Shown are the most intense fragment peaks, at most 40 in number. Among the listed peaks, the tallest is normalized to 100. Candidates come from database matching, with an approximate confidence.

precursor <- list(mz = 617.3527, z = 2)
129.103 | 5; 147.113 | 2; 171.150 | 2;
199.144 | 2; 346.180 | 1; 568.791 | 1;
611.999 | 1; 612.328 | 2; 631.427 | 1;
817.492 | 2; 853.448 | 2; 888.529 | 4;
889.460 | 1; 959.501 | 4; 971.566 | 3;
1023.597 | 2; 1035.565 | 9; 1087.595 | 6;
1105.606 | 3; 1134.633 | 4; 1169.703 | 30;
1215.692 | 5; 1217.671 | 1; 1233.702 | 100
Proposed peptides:
1. VVM(+15.99)AADRSLKK [confident, 99%]
Mods: oxidation on M3; Molecular formula: C52H96N16O16S; Monoisotopic mass: 1232.6911 Da; Mass error: -0.2 ppm; Backbone bonds with an ion: 7 of 10; Order not fixed by the main ion series: A5-D6, R7-L9
Interpreted peaks:
precursor+	1233.70
y9+	1035.57
b10+	1087.60
y1-H2O+	129.10
y10+	1134.63
b9+	959.50
y8+	888.53
y9-CH4SO+	971.57
b10-CH4SO+	1023.60
a2+	171.15
y1+	147.11
y7+	817.49
b2+	199.14
y5+	631.43
b3+	346.18

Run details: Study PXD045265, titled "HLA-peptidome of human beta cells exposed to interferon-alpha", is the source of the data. Sampled organism(s): Homo sapiens. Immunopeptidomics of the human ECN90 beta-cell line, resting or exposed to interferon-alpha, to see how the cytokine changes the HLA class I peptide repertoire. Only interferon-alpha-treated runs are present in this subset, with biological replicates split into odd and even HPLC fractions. Sample conditions: strain: ECN90 beta-cell line; material: pancreatic beta cells; treatment: interferon-alpha; fraction: even HPLC fractions pool. Was there a digestion step? No, the peptides were measured without protease treatment. Measurements were performed with Q Exactive HF as the instrument.